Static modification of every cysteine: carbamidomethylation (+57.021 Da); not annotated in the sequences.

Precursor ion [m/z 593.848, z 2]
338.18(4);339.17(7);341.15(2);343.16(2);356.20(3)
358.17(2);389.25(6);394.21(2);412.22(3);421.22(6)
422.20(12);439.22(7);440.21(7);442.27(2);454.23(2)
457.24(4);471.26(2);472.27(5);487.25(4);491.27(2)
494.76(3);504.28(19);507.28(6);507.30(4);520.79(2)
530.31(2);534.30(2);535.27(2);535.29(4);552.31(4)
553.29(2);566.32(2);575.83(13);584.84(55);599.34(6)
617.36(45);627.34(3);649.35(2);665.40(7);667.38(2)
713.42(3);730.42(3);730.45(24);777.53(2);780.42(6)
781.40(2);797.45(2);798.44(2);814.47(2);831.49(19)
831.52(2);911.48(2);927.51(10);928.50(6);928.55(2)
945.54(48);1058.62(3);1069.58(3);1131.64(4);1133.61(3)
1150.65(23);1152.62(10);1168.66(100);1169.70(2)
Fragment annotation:
- y3 +NKK, 389.25
- y4 +D, 504.28
- y5 +I, 617.36
- y6 +I, 730.45
- y7 +T, 831.49
- y8 +N, 945.54
- y9 +I, 1058.62
- b3 +QIN, 356.20
- b4 +T, 457.24
- b7 +IID, 798.44
- b9++ +NK, 520.79
- y4-NH3, 487.25
- y5-H2O, 599.34
- y6-NH3, 713.42
- y7-NH3, 814.47
- y8-H2O, 927.51
- y8-NH3, 928.50
- b3-H2O, 338.18
- b3-NH3, 339.17
- b4-NH3, 440.21
- b5-H2O, 552.31
- b5-NH3, 553.29
- b6-H2O, 665.40
- b7-H2O, 780.42
- b7-NH3, 781.40
- prec-H2O++, 584.84
- internal IDN, 343.16
- internal DNK, 358.17
- internal INTI, 442.27
- internal IDNK, 471.26
Potential peptides:
1. QINTIIDNKK, secure, 99%
PTMs: none
Formula: C51H91N15O17
Intensity explained: 56%
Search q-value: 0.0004
Cleavage: one end was not made by the enzyme
Stretches of unproven order: N8-K9

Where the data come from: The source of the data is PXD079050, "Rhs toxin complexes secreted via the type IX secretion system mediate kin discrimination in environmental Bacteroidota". Sampled organism(s): Chryseobacterium nematophagum. Recorded for this sample: material: culture supernatant (secreted proteins); genotype: wild type; time: overnight culture; extract: TCA precipitation. The peptides come from proteins digested with trypsin. Note that the instrument was timsTOF HT.